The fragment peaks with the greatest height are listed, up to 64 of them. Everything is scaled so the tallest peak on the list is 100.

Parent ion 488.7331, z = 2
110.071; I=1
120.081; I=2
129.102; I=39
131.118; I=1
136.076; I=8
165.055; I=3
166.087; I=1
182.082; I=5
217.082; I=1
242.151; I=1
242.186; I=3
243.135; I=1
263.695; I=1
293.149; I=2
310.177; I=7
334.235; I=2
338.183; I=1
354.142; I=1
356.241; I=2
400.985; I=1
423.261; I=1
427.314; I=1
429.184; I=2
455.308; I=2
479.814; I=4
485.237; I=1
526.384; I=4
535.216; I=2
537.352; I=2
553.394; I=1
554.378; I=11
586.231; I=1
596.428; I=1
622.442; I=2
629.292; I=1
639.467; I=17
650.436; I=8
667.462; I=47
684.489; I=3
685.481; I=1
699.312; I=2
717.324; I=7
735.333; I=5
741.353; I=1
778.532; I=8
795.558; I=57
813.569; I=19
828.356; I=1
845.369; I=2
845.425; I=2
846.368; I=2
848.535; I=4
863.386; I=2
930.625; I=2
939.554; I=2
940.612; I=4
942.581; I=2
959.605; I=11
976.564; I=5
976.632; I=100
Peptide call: MKMTHSEL
Confidence in the match: 90%
Close rivals: none
Elemental formula: C40H69N11O13S2 | Theoretical neutral mass: 975.4518 Da | Mass error: -0.1 ppm | Organism: Homo sapiens | Neutral mass: 975.452 Da | Order taken from the database: M3-T4, S6-E7
Peak identities: immonium H = 110.071, y2-H2O = 243.135, y4 = 485.237, b5 = 629.292, y6-H2O = 699.312, y6 = 717.324, b7 = 845.369, y7 = 845.425

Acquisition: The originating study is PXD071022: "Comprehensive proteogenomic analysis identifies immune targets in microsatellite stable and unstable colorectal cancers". Taxon: Homo sapiens. Sample details: material: primary tumor tissue (colon); clinical group: colorectal adenocarcinoma; extract: HLA class I peptides (W6/32 immunoprecipitation). The peptides were not produced by a protease digestion step. The experiment used Orbitrap Ascend as its mass spectrometer.